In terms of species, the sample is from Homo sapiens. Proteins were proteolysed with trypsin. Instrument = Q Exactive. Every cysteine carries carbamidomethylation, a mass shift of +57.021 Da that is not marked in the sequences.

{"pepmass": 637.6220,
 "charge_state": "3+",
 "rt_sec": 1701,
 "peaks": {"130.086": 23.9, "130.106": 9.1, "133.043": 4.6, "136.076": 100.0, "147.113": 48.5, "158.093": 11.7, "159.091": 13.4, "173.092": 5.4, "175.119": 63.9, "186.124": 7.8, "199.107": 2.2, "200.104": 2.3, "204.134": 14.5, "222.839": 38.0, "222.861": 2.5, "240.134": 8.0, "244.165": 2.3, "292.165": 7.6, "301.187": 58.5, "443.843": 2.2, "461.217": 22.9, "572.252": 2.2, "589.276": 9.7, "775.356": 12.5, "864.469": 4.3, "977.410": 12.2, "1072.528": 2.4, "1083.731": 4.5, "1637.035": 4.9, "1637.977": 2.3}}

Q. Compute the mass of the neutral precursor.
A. Result 1909.844 Da; calc: (m/z − 1.00728) × 3.

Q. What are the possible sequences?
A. YKKPECQSDWQCPGK 99%

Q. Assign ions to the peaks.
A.
mz,ion
130.086,y1-NH3
133.043,imm. C(cam)
136.076,imm. Y
147.113,y1
159.091,imm. W
186.124,y2-H2O
204.134,y2
292.165,b2
301.187,y3
461.217,y4
572.252,y5-NH3
589.276,y5
775.356,y6
977.410,y8

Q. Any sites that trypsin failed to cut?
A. The chain stayed uncut after K2, which makes 1.